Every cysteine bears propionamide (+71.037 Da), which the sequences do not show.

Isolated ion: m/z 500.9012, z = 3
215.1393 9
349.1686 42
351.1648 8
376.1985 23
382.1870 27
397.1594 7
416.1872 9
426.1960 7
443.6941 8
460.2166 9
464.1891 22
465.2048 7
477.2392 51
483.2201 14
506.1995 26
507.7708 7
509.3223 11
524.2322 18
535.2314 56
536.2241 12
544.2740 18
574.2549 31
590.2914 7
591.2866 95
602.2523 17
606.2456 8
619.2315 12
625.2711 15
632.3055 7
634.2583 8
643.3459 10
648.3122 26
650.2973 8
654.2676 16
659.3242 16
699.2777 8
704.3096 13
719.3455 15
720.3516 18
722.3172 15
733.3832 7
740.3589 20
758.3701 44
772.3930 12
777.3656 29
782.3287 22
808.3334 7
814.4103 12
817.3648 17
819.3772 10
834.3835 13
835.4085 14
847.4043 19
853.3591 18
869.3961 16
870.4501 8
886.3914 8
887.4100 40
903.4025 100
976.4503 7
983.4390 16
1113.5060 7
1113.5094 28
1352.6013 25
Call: MQQHEQALADCR (confident, 99%)
Elemental formula: C59H97N21O21S2 | Monoisotopic mass: 1499.6609 Da | Share of listed intensity explained: 24% | Cleavages seen: 8 of 11 | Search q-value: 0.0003 | Protein: E3 ubiquitin-protein ligase CHIP (STUB1, Q9UNE7) | Position in protein: 73-84 | Species: Homo sapiens
Peak identities:
* 349.17 = y2
* 464.19 = y3
* 535.23 = y4
* 648.31 = y5
* 719.35 = y6
* 847.40 = y7
* 976.45 = y8
* 1113.51 = y9
* 654.27 = b5
* 782.33 = b6
* 853.36 = b7
* 1352.60 = y11-NH3

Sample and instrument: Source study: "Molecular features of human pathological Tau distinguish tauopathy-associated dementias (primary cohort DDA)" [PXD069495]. The sample was obtained from Homo sapiens. Peptides were generated by digestion with trypsin. The spectra were recorded on timsTOF Pro.